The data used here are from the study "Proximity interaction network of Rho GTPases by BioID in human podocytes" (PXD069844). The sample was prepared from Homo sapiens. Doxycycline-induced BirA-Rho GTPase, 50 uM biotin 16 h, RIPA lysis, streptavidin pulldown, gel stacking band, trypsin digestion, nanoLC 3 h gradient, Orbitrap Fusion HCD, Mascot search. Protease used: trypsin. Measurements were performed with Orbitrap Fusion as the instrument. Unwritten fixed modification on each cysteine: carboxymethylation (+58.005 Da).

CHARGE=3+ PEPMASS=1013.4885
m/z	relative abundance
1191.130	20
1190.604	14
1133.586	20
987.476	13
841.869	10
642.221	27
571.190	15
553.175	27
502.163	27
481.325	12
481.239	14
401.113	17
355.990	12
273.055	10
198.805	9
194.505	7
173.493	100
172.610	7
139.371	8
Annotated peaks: y21^2 at 1133.586; b2 at 273.055; b3 at 401.113; b4 at 502.163; y4-18 at 481.325; b5-18 at 571.190; b6-18 at 642.221
Leading candidate: [Gln->pyro-Glu]-QCQTSALFQFAEISSNTSQLGGAEPVKR (60%)